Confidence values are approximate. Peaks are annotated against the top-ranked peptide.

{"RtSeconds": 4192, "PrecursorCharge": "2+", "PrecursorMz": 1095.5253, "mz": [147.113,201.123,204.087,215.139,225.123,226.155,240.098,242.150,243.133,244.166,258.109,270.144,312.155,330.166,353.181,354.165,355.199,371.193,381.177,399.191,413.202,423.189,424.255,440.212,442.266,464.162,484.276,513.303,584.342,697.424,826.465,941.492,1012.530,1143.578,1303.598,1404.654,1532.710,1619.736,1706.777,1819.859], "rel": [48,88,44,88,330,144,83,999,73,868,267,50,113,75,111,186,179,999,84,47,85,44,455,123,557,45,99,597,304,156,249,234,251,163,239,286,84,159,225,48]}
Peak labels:
147.113,y1
244.166,y2
442.266,y4
513.303,y5
584.342,y6
697.424,y7
826.465,y8
941.492,y9
1012.530,y10
1143.578,y11
1303.598,y12
1404.654,y13
1532.710,y14
1619.736,y15
1706.777,y16
1819.859,y17
242.150,b2
371.193,b3
484.276,b4
226.155,y2-H2O
424.255,y4-H2O
225.123,b2-NH3
353.181,b3-H2O
354.165,b3-NH3
201.123,internal-LS
215.139,internal-EL-CO
240.098,internal-QE-H2O
243.133,internal-EL
258.109,internal-QE
270.144,internal-APT
312.155,internal-ELS-H2O
330.166,internal-ELS
464.162,internal-TC(+57.02)MA
Rank 1: LQELSSQTC(+57.02)MADELAAPTPK, 99%
Elemental formula: C91H152N24O34S2 | Theoretical neutral mass: 2189.0344 Da | Precursor error: +0.7 ppm | Explained intensity: 93% | Bond coverage: 17 of 19 | Source protein: Fatty acid synthase (FASN, F7DDN1) | Location: 2270-2289 | Stretches of unproven order: L1-Q2, P17-T18

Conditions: The biological source of the sample is Equus caballus. Proteolysis: trypsin. How were the ions fragmented? By HCD.